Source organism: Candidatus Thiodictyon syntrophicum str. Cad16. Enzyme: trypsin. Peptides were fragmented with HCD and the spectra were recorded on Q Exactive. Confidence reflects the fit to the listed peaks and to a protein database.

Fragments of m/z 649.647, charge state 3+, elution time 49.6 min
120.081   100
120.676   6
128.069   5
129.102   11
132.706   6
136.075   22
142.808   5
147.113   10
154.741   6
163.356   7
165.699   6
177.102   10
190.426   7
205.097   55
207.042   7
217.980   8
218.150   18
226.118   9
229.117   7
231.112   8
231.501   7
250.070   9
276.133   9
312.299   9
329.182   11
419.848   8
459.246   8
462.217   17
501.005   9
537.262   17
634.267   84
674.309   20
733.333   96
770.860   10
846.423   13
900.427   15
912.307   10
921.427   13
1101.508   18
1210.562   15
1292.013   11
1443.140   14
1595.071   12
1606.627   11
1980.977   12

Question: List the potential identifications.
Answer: FGANPIHSNYLVGDDEAK - very strong

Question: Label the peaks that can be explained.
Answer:
mz,ion
147.113,y1
218.150,y2
462.217,y4
634.267,y6
733.333,y7
846.423,y8
1210.562,y11
674.309,y12++
900.427,y17++
205.097,b2
276.133,b3
1101.508,b10
129.102,y1-H2O
329.182,y3-H2O
770.860,y14-NH3++
921.427,b9-NH3
177.102,a2
120.081,immonium F
136.075,immonium Y